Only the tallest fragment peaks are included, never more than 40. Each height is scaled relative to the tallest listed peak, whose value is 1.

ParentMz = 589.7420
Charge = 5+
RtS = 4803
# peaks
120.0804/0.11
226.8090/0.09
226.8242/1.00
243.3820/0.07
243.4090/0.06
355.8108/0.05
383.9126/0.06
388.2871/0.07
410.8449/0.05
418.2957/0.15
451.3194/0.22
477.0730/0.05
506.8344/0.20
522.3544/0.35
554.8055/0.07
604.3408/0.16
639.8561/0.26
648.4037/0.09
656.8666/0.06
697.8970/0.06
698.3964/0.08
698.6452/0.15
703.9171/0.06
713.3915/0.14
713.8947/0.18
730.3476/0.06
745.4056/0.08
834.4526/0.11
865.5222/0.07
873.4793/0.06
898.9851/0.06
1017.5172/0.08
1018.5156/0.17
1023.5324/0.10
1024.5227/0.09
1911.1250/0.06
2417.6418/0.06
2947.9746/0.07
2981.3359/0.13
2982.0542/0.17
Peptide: [TMTpro]-ANYRDALVAFLEQHK[TMTpro]EK[TMTpro]
Assignment confidence: 99%
Modifications: a TMTpro tag on the N-terminus, a TMTpro tag on K15 and a TMTpro tag on K17 | Share of listed intensity explained: 30% | Backbone bonds with an ion: 9 of 16 | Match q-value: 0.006 | Observed mass: 2943.674 Da
Matched peaks:
b(9)^2: 639.8561
y(1): 451.3194
y(3)^2: 506.8344
b(10)^2+i: 713.8947
b(8)^2: 604.3408
b(10)^2: 713.3915
imm. F: 120.0804
b(12)^2: 834.4526
b(7)^2: 554.8055
y(6)^2: 703.9171
y(4)^3: 383.9126

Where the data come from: Protein cleavage by trypsin. The experiment used Orbitrap Fusion Lumos as its mass spectrometer.